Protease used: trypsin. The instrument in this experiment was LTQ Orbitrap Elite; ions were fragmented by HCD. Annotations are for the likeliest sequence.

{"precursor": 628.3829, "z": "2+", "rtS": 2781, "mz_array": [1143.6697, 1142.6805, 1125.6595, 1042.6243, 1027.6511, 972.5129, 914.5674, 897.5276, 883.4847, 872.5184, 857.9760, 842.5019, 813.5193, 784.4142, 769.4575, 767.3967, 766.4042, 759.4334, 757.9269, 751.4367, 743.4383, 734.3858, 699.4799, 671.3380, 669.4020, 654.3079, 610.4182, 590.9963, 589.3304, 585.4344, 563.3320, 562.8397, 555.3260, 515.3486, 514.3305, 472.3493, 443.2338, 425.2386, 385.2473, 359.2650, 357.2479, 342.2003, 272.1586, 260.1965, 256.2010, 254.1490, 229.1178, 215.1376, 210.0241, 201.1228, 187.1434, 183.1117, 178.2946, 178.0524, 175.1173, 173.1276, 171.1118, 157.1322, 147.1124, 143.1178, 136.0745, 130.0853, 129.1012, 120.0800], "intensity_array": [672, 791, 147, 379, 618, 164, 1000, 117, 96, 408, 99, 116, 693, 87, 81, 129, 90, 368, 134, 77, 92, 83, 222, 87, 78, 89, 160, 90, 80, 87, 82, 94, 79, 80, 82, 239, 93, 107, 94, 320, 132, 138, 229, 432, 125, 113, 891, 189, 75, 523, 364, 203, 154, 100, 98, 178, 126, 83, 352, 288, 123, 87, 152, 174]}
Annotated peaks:
129.1012: y1-H2O
130.0853: y1-NH3
147.1124: y1
187.1434: int LT-CO
201.1228: a2
215.1376: int LT
229.1178: b2
260.1965: y2
342.2003: b3
359.2650: y3
425.2386: b4-H2O
472.3493: y4
514.3305: y9^2
562.8397: y10-H2O^2
563.3320: y10-NH3^2
585.4344: y5
654.3079: b6-NH3
671.3380: b6
699.4799: y6
766.4042: b7-H2O
767.3967: b7-NH3
784.4142: b7
813.5193: y7
914.5674: y8
1027.6511: y9
1125.6595: y10-NH3
1142.6805: y10
Candidates, best first:
  IDLTNNILVIK (99%)
Modifications: none | Theoretical neutral mass: 1254.7547 Da | Bonds covered: 10 of 10 | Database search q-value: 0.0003 | Observed mass: 1254.751 Da